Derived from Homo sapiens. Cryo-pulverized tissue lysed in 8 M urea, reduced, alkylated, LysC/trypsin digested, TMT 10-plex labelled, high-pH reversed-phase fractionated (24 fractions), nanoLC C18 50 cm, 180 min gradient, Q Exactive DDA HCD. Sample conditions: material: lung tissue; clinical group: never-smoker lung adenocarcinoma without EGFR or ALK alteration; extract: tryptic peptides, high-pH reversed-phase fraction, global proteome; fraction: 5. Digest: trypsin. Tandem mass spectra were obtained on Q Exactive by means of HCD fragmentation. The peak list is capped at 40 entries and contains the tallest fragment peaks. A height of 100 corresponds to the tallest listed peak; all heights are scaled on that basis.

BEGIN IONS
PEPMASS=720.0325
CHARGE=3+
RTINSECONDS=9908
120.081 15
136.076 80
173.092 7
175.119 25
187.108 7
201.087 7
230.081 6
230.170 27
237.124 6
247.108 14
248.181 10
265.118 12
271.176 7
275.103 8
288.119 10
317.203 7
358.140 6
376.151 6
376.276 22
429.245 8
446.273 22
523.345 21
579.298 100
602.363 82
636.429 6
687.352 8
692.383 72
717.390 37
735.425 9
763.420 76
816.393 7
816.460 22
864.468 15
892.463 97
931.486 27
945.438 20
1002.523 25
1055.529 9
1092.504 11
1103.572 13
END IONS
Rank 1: [TMT6plex]-SFDLAEYTADVDGVGTLR
Confidence in the match: 0.99
PTMs: a TMT 6/10/11-plex tag on the N-terminus | Bond coverage: 13 of 17 | From protein: GDP-mannose 4,6 dehydratase (GMDS, O60547) | Location: 117-134 | Organism: Homo sapiens
Explained peaks: 120.081 (immonium F), 136.076 (immonium Y), 173.092 (int TA), 175.119 (y1), 201.087 (int AE), 230.170 (intact tag), 237.124 (int YT-CO), 247.108 (int YT-H2O), 265.118 (int YT), 271.176 (y2-NH3), 288.119 (int TAD), 317.203 (b1), 429.245 (y4-NH3), 446.273 (y4), 579.298 (b3), 602.363 (y6), 692.383 (b4), 717.390 (y7), 735.425 (a5), 763.420 (b5), 816.460 (y8), 864.468 (a6), 892.463 (b6), 931.486 (y9), 1002.523 (y10), 1055.529 (b7), 1103.572 (y11)